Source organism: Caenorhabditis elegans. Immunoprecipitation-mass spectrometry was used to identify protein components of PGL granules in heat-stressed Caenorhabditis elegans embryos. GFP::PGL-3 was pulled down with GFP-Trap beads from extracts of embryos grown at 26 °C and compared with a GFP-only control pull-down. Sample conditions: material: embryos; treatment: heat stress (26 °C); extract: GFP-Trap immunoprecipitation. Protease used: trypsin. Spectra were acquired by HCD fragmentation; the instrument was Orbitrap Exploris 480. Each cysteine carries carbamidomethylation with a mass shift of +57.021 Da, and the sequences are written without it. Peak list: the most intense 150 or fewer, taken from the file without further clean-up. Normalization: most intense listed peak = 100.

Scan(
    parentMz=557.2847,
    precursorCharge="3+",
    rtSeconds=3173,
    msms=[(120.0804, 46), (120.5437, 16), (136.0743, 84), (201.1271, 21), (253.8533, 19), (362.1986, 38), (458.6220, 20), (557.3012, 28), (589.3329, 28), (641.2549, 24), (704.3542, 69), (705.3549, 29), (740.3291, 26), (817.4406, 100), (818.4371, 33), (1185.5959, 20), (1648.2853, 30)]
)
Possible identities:
1) VDFTNYLIDQVNTK [90%]
Chemical formula: C75H116N18O25
Precursor error: -2.2 ppm
Cleavages seen: 5 of 13
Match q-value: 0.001
Source protein: Anaphase-promoting complex subunit 2 (apc-2, P34514)
Ions assigned: 362.1986 [y3]; 589.3329 [y5]; 704.3542 [y6]; 817.4406 [y7]; 740.3291 [b6]; 120.0804 [imm(F)]; 136.0743 [imm(Y)]; 705.3549 [y6 isotope]; 818.4371 [y7 isotope]